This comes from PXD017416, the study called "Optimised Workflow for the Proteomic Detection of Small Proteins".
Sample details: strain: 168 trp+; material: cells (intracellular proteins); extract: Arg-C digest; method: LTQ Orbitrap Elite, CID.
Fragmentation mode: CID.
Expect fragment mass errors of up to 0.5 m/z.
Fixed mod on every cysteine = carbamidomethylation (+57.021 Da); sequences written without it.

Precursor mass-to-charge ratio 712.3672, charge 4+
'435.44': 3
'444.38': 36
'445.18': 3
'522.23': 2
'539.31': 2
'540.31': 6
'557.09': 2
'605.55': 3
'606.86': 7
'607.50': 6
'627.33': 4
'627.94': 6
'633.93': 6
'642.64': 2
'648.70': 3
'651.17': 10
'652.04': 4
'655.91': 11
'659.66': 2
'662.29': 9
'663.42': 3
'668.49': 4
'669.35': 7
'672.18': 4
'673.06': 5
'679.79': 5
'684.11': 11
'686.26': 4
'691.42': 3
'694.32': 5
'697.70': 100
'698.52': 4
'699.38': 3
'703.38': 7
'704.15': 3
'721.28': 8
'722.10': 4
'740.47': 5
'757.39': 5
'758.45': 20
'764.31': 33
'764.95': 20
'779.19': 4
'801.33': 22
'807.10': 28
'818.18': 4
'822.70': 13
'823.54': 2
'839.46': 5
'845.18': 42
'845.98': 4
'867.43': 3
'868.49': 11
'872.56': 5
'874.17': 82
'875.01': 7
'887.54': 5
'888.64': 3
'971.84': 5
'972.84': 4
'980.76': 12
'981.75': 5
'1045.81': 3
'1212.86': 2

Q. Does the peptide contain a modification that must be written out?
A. None.

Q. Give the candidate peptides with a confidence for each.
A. GGISNQEAPIHVSNVMPLDPKTGEVTR (99%)

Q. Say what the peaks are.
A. 444.38 = y8^2; 539.31 = b6-H2O; 662.29 = y6; 663.42 = y6 iso1; 686.26 = b7; 697.70 = y19^3; 757.39 = b8; 758.45 = y21-H2O^3 or y21-NH3^3; 764.31 = y21^3; 807.10 = y22^3; 822.70 = y15^2; 845.18 = y23^3; 874.17 = y24^3; 887.54 = y8; 888.64 = y8 iso1; 980.76 = b19^2

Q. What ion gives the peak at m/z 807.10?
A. m/z 807.10 is due to y22^3, that is, the last 22 residues (QEAPIHVSNVMPLDPKTGEVTR), charge 3+.

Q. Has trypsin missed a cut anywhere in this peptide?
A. 1 (after K21).

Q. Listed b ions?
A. b7, b8 and b19.

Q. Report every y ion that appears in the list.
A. y6, y8, y15, y19, y21, y22, y23 and y24.